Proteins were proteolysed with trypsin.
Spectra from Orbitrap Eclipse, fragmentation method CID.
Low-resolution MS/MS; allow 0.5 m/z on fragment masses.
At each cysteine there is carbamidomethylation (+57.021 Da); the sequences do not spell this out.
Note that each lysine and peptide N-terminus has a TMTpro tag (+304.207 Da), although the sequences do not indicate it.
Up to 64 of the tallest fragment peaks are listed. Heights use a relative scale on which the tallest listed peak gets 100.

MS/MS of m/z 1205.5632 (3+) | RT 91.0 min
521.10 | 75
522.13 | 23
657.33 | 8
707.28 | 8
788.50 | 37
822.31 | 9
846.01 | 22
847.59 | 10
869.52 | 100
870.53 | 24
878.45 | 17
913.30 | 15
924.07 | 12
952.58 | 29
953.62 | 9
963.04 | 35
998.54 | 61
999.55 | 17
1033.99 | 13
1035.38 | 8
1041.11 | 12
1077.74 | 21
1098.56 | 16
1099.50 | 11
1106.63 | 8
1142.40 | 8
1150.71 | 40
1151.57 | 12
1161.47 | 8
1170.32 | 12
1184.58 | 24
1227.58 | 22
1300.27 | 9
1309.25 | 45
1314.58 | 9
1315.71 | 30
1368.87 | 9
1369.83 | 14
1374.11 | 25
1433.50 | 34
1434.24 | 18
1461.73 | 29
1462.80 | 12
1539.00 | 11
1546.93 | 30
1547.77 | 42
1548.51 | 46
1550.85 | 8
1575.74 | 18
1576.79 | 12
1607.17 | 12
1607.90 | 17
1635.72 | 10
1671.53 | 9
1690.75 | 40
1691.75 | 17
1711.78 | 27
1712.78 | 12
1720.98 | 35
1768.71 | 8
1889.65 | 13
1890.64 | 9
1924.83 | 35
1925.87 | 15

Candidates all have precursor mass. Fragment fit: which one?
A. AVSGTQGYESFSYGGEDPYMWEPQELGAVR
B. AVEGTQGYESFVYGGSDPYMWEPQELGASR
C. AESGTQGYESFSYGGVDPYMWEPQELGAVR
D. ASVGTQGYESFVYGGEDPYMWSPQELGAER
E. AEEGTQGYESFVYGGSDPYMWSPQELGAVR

Answer: C
The b and y ions that match come to 9 for A, 0 for B, 24 for C, 1 for D and 3 for E.

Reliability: 99%
Assignments: 869.52 y8 | 998.54 y9 | 1184.58 y10 | 1315.71 y11 | 1575.74 y13 | 788.50 y13 2+ | 1690.75 y14 | 846.01 y14 2+ | 924.07 y16 2+ | 952.58 y17 2+ | 1033.99 y18 2+ | 1077.74 y19 2+ | 1433.50 y25 2+ | 878.45 b6 | 1098.56 b8 | 1227.58 b9 | 1314.58 b10 | 1461.73 b11 | 1711.78 b13 | 1768.71 b14 | 913.30 b15 2+ | 1924.83 b16 | 963.04 b16 2+ | 1150.71 b19 2+ | 1309.25 b21 2+ | 1550.85 b25 2+ | 1607.17 b26 2+ | 1635.72 b27 2+ | 1671.53 b28 2+ | 1720.98 b29 2+ | 1546.93 y28-H2O 2+ | 1300.27 b21-H2O 2+ | 870.53 y8 iso1 | 999.55 y9 iso1 | 1099.50 b8 iso1 | 1462.80 b11 iso1 | 1576.79 y13 iso1 | 1691.75 y14 iso1 | 1712.78 b13 iso1 | 1925.87 b16 iso1